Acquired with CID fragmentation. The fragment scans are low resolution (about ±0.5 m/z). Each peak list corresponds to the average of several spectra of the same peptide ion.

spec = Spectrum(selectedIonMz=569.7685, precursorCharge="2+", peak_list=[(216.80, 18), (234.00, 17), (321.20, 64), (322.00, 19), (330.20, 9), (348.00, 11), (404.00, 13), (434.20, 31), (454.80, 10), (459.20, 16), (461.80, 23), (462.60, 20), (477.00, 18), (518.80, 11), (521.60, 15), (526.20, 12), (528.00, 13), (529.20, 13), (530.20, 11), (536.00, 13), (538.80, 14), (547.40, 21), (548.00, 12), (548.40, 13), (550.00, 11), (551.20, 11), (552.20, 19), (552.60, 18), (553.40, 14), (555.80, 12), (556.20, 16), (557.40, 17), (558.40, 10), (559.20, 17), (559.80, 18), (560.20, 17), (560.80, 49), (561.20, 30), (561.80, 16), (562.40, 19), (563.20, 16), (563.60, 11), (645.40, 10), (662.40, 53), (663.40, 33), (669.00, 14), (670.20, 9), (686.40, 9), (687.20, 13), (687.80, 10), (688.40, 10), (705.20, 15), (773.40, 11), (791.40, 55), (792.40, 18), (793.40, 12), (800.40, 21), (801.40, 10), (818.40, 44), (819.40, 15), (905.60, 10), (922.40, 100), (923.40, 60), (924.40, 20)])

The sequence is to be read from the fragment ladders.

The neutral mass is 1137.522 Da for the 2+ precursor at m/z 569.7685.

y fragments, read from the C-terminus, starting with one water and one proton (19.018):
y2 234.00: +214.98 = possibly K/Q + S, or N + T
y3 321.20: +87.20 = S
y4 434.20: +113.00 = L/I
y5 547.40: +113.20 = L/I
y6 662.40: +115.00 = D
y7 791.40: +129.00 = E
y8 922.40: +131.00 = M
Delta mass, final y ion to intact peptide (MH+): 216.13 = possibly C + L/I, or D + T, or E + S

With a proton (1.007) as the starting point, the b ladder from the N-terminus reads:
b? 348.00: +346.99 = an unread stretch
b? 477.00: +129.00 = E
b? 705.20: +228.20 = possibly D + L/I, or E + V, or M + P, or N + N
b? 818.40: +113.20 = L/I
Subtract the last b ion from the whole peptide (MH+, less water): 302.12 = an unread stretch

What the steps support is [216.13 Da]MEDLLS[214.98 Da]; they leave the rest open. Leu and Ile weigh the same, so both are written L.

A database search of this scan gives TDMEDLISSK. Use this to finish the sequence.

216.13 Da is TD, whose residues add up to 216.075.
214.98 Da is SK, whose residues add up to 215.127.
Its calculated mass is 1137.522 Da, and the precursor gives 1137.522.

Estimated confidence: 99%
Annotation: 234.00 is y_2, 321.20 is y_3, 434.20 is y_4, 547.40 is y_5, 662.40 is y_6, 791.40 is y_7, 922.40 is y_8, 461.80 is y_8^2, 348.00 is b_3, 477.00 is b_4, 705.20 is b_6, 818.40 is b_7, 330.20 is b_3-H2O, 459.20 is b_4-H2O, 687.20 is b_6-H2O, 800.40 is b_7-H2O, 560.80 is parent-H2O^2, 792.40 is y_7 iso1, 801.40 is b_7-H2O iso1, 819.40 is b_7 iso1, 923.40 is y_8 iso1